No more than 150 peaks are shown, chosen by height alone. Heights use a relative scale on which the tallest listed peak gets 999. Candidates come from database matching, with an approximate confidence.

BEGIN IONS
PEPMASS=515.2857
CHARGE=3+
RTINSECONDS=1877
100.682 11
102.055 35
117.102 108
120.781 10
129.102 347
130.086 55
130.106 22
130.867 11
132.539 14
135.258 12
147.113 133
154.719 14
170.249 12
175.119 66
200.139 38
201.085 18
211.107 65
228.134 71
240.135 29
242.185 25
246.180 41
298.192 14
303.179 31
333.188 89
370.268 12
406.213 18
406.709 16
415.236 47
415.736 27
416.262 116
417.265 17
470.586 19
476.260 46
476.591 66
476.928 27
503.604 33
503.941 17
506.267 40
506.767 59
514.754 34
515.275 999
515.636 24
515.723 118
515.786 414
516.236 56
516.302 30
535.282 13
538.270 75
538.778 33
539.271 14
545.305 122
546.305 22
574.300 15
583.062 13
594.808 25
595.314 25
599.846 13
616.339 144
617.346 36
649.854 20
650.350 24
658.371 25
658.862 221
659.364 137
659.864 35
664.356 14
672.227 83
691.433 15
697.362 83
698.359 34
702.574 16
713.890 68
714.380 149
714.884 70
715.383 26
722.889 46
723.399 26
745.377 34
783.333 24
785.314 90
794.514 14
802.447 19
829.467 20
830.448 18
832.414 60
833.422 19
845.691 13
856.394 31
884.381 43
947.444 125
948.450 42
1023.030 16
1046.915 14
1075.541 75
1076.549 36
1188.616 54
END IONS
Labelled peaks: y1 +R at 175.12, y2 +Q at 303.18, y3 +L at 416.26, y4 +E at 545.31, y5 +A at 616.34, y6 +E at 745.38, y7 +S at 832.41, y8 +D at 947.44, y9 +K at 1075.54, y9 2+ at 538.27, y10 +L at 1188.62, y10 2+ at 594.81, y11 2+ +K at 658.86, y12 2+ +Q at 722.89, b2 +VQ at 228.13, y11-H2O 2+ at 649.85, y11-NH3 2+ at 650.35, y12-H2O 2+ at 713.89, y12-NH3 2+ at 714.38, b2-NH3 at 211.11, a2 at 200.14, internal EA at 201.09, internal KL at 242.19, immonium E at 102.06, y3 iso1 at 417.27, y4 iso1 at 546.31, y10 2+ iso1 at 595.31, y5 iso1 at 617.35, y11 2+ iso1 at 659.36, y11 2+ iso2 at 659.86, y12-NH3 2+ iso1 at 714.88, y12-NH3 2+ iso2 at 715.38, y7 iso1 at 833.42, y8 iso1 at 948.45, y9 iso1 at 1076.55
Putative peptide: VQKLKDSEAELQR (99%)
Modified residues: none
Chemical formula: C65H114N20O23
Calculated mass: 1542.8366 Da
Precursor error: -0.8 ppm
Backbone bonds with an ion: 12 of 12
Protein: Septin-7 (SEPTIN7, Q16181)
Protein positions: 369-381
Taxon: Homo sapiens

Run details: In terms of species, the sample is from Homo sapiens. Digestion was done with trypsin. Peptide fragmentation: HCD.